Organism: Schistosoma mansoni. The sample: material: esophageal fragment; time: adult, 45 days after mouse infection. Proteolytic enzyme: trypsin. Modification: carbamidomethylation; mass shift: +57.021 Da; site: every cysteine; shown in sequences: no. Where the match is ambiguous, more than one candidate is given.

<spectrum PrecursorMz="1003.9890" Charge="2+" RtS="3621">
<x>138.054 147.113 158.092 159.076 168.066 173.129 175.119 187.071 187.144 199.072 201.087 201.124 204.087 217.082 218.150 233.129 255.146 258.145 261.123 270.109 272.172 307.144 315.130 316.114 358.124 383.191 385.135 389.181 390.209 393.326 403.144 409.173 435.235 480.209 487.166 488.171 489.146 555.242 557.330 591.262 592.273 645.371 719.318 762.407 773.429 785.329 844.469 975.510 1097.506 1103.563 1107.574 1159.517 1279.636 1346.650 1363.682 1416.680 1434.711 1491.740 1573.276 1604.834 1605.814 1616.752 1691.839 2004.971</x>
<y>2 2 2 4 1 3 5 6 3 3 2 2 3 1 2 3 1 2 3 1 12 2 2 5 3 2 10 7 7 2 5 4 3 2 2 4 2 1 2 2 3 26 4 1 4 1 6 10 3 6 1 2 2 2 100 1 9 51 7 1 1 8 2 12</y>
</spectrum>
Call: DAESIGAPYQMAQPLYPR
Match probability: 99%
Theoretical neutral mass: 2005.9568 Da
Error: +3.3 ppm
Backbone bonds with an ion: 14 of 17
From protein: Titin (A0A5K4F423)
Organism: Schistosoma mansoni
Observed mass: 2005.963 Da
Residues the ladder does not order: D1-A2, P8-Y9, P14-L15
Ions assigned:
y(1)-NH3: 158.092
a(2): 159.076
internal-SI-CO: 173.129
y(1): 175.119
b(2): 187.071
internal-ES-H2O: 199.072
internal-AE: 201.087
internal-SI: 201.124
internal-ES: 217.082
internal-PY-CO: 233.129
y(2)-NH3: 255.146
internal-SIG: 258.145
internal-PY: 261.123
y(2): 272.172
b(3): 316.114
b(4)-H2O: 385.135
internal-PYQ: 389.181
b(4): 403.144
y(3): 435.235
b(6)-H2O: 555.242
internal-PYQMA: 591.262
y(5): 645.371
internal-PYQMAQ: 719.318
y(6): 773.429
y(7): 844.469
y(8): 975.510
y(9): 1103.563
y(11)-NH3: 1346.650
y(11): 1363.682
y(12): 1434.711
y(13): 1491.740
y(14): 1604.834